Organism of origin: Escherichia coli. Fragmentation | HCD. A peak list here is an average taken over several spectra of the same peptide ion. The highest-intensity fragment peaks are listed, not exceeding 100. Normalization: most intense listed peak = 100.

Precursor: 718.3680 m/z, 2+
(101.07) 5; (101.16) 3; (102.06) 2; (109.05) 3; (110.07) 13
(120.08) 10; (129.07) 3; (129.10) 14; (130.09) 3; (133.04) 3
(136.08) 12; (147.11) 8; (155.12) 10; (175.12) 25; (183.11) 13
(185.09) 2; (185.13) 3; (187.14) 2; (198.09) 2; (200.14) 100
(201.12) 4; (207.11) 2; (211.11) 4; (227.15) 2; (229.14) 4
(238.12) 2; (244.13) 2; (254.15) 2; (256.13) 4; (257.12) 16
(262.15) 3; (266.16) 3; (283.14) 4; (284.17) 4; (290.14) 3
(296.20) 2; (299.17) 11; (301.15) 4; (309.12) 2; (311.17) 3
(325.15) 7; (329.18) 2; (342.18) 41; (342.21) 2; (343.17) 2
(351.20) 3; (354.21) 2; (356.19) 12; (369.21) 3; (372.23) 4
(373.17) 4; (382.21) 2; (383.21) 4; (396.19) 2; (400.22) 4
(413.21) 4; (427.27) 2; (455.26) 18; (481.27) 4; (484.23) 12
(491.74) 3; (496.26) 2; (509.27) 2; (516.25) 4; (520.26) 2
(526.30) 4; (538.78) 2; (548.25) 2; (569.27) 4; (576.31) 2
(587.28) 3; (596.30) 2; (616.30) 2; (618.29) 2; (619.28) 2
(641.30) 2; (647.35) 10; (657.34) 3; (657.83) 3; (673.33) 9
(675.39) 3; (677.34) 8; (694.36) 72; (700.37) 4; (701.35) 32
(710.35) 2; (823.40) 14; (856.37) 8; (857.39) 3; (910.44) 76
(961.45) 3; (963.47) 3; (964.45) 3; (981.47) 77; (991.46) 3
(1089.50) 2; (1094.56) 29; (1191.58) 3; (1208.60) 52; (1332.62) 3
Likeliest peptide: NINLASEPIGHDR
Reliability: very high, 99%
Mods: none
Formula: C60H98N20O21
Share of listed intensity explained: 64%
Protein: Aconitate hydratase A (acnA, P25516)
Protein positions: 565-577
Order taken from the database: N1-I2, P8-I9, G10-H11
Peak assignments: a2 (200.14); y9 (981.47); y8 (910.44); y6 (694.36); y11 (1208.60); b3 (342.18); y10 (1094.56); y1 (175.12); b4 (455.26); y7 (823.40); immonium H (110.07); y4 (484.23); int. NLA (299.17); y6-17 (677.34); b3-17 (325.15); b5 (526.30); b2-17 (211.11); y2 (290.14); int. LA (185.13); y9-17 (964.45); b6-17 (596.30); immonium E (102.06); b5-17 (509.27); int. PIGHD (520.26); a4 (427.27); y10-18^2 (538.78)